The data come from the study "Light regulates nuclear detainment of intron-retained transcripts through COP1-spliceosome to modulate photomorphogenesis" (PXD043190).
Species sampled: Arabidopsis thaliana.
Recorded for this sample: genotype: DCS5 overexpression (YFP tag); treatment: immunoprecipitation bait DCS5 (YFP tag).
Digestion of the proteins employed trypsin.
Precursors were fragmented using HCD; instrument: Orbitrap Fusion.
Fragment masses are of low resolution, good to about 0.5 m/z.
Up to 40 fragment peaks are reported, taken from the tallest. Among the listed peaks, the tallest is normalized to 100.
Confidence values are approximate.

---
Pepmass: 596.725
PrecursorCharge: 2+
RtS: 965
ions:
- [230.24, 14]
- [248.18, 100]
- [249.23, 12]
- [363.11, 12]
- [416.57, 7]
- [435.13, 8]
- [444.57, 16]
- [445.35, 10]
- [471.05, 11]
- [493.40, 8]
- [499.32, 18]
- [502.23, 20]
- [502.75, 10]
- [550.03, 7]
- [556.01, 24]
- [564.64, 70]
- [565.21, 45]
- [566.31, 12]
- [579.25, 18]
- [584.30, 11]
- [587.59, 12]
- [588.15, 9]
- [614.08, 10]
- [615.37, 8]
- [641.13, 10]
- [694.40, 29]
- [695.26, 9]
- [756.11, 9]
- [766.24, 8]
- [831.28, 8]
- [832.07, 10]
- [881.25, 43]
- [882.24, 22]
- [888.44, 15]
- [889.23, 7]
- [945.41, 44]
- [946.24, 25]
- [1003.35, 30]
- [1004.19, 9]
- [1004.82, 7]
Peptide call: (+42.01)-M(+15.99)DGHDSEDTK
Match probability: 0.99
Mods: acetylation on the N-terminus and oxidation on M1
Calculated monoisotopic mass: 1191.4350 Da
Intensity explained: 52%
Order taken from the database: S6-E7, T9-K10
Interpreted peaks: 230.24 -> y2-H2O | 248.18 -> y2 | 363.11 -> y3 | 416.57 -> y7++ | 471.05 -> a4 | 499.32 -> b4 | 502.23 -> y9++ | 579.25 -> y5 | 587.59 -> prec-H2O++ | 614.08 -> b5 | 694.40 -> y6 | 695.26 -> y6 isotope | 831.28 -> y7 | 888.44 -> y8 | 945.41 -> b8 | 946.24 -> b8 isotope | 1003.35 -> y9 | 1004.19 -> y9 isotope